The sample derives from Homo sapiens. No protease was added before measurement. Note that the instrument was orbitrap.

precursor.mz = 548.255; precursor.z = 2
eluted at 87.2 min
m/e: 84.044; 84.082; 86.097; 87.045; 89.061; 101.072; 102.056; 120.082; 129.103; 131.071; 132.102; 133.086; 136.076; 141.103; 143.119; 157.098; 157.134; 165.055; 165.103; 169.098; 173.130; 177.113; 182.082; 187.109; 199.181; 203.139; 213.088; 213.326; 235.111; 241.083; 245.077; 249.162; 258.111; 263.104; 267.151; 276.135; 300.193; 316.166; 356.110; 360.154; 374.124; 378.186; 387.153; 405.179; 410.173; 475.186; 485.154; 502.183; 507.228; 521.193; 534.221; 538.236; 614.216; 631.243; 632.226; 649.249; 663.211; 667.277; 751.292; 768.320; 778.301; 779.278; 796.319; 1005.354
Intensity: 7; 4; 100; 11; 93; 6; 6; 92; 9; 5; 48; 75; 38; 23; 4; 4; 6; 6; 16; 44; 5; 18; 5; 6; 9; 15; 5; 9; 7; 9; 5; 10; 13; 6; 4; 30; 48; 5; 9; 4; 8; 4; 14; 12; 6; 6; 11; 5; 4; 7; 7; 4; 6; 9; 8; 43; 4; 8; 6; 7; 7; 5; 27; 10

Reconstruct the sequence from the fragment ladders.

The precursor at m/z 548.255, charge 2+, has a neutral mass of 1094.495 Da.

y series, C-terminal end first, starting from the mass of water plus a proton (19.018):
y1 132.102: +113.084 = L/I
y2 203.139: +71.037 = A
y3 300.193: +97.054 = P
Last y ion to MH+: 795.31 = an open gap

Reading the b ions from the N-terminus, with a proton (1.007) as the start:
b2 276.135: +275.128 = possibly F + Q, or K + M(+15.99) (order not shown)
b3 405.179: +129.044 = E
b4 534.221: +129.042 = E
b5 649.249: +115.028 = D
b6 796.319: +147.070 = F
Whole peptide (MH+, less water) minus the last b ion: 281.17 = an open gap

What the steps support is <275.128>EEDFPAL; they leave the rest open. I and L are not distinguished.

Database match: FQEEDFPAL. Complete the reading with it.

FQ weighs 275.127, for the gap of 275.128.
Whole peptide: calculated 1094.492 Da, measured 1094.495.

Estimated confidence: 99%
Assigned peaks: 86.10 [immonium L/I] | 120.08 [immonium F] | 300.19 [y_3] | 132.10 [y_1] | 169.10 [internal-PA] | 649.25 [b_5] | 276.14 [b_2] | 796.32 [b_6] | 141.10 [internal-PA-28] | 203.14 [y_2] | 387.15 [internal-QEE] | 258.11 [internal-QE] | 405.18 [b_3] | 631.24 [b_5-18] | 356.11 [internal-EED-18] | 632.23 [b_5-17] | 374.12 [internal-EED] | 534.22 [b_4] | 768.32 [a_6] | 84.04 [immonium E-18] | 235.11 [internal-DF-28] | 521.19 [internal-EEDF] | 778.30 [b_6-18] | 263.10 [internal-DF] | 101.07 [immonium Q] | 102.06 [immonium E] | 502.18 [internal-QEED] | 245.08 [internal-ED] | 316.17 [internal-FPA] | 360.15 [internal-DFP]